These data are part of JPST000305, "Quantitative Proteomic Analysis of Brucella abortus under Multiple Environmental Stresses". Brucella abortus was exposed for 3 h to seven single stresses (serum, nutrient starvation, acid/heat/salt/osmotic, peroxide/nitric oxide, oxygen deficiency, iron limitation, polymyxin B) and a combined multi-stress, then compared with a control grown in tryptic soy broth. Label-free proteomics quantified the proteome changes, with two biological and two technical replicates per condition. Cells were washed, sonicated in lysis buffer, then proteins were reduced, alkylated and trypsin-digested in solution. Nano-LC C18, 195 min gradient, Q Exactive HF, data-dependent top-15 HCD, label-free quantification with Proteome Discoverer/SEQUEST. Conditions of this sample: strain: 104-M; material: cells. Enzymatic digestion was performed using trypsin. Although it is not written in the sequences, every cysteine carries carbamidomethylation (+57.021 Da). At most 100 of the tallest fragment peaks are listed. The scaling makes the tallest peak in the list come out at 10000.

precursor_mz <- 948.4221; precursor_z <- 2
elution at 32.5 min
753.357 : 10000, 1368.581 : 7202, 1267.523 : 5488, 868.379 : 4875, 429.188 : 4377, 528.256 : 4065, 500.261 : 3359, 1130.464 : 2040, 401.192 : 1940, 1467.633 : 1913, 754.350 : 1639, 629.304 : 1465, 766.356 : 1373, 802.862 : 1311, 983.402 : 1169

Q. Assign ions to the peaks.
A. 753.357 y7+ | 868.379 y8+ | 983.402 y9+ | 1130.464 y10+ | 1267.523 y11+ | 1368.581 y12+ | 1467.633 y13+ | 802.862 y14++ | 429.188 b4+ | 528.256 b5+ | 629.304 b6+ | 766.356 b7+ | 401.192 a4+ | 500.261 a5+

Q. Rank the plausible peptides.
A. AGYHVTHFDN(deam)GASAYER
Estimated confidence: 0.98

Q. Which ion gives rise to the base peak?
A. The m/z 753.357 peak is y7+, meaning the last 7 residues (GASAYER), charge 1+.

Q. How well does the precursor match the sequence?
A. Since the calculated m/z is 948.4190, the error works out to +3.3 ppm.

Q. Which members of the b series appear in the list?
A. b4, b5, b6 and b7.